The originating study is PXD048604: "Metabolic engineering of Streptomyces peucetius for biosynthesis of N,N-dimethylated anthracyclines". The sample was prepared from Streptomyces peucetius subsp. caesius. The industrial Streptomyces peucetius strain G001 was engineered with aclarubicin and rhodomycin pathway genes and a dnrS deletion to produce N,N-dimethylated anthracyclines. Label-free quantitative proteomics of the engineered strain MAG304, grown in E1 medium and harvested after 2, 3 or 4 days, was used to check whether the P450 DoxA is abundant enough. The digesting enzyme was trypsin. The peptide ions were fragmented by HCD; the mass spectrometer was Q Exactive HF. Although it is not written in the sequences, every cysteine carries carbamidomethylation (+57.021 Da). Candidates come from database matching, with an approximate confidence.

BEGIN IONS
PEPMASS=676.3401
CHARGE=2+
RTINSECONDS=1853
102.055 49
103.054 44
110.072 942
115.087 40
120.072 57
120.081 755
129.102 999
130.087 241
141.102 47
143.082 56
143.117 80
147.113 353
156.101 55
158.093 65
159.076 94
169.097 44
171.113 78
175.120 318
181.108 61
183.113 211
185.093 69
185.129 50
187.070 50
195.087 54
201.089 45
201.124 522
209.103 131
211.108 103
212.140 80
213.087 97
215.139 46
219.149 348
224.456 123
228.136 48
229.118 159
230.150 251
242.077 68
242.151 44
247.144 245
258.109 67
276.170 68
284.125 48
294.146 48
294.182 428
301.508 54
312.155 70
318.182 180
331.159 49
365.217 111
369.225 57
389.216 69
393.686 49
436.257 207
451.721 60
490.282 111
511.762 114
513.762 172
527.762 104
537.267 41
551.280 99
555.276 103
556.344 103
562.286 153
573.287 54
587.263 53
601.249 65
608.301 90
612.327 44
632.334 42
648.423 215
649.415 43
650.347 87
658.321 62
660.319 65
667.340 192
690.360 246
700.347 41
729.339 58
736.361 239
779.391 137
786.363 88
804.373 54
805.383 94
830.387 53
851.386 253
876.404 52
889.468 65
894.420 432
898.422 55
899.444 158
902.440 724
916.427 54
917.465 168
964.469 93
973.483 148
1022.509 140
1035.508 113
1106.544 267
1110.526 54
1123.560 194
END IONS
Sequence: EVTKDEVN(deam)AAFK (very strong)
Modifications: deamidation on N8; Intensity explained: 43%; Bonds covered: 10 of 11; Neutral mass: 1350.666 Da; Order not fixed by the main ion series: E1-V2
Fragment matches:
| m/z | ion |
|---|---|
| 102.055 | a1 |
| 120.081 | imm. F |
| 129.102 | y1-H2O |
| 130.087 | y1-NH3 |
| 147.113 | y1 |
| 201.124 | a2 |
| 211.108 | b2-H2O |
| 229.118 | b2 |
| 258.109 | N(deam)AA internal |
| 276.170 | y2-H2O |
| 294.182 | y2 |
| 312.155 | b3-H2O |
| 365.217 | y3 |
| 436.257 | y4 |
| 511.762 | y9++ |
| 551.280 | y5 |
| 555.276 | b5-H2O |
| 562.286 | y10++ |
| 573.287 | b5 |
| 650.347 | y6 |
| 667.340 | precursor-H2O++ |
| 779.391 | y7 |
| 876.404 | y8-H2O |
| 894.420 | y8 |
| 898.422 | b8-H2O |
| 916.427 | b8 |
| 1022.509 | y9 |
| 1106.544 | y10-NH3 |
| 1123.560 | y10 |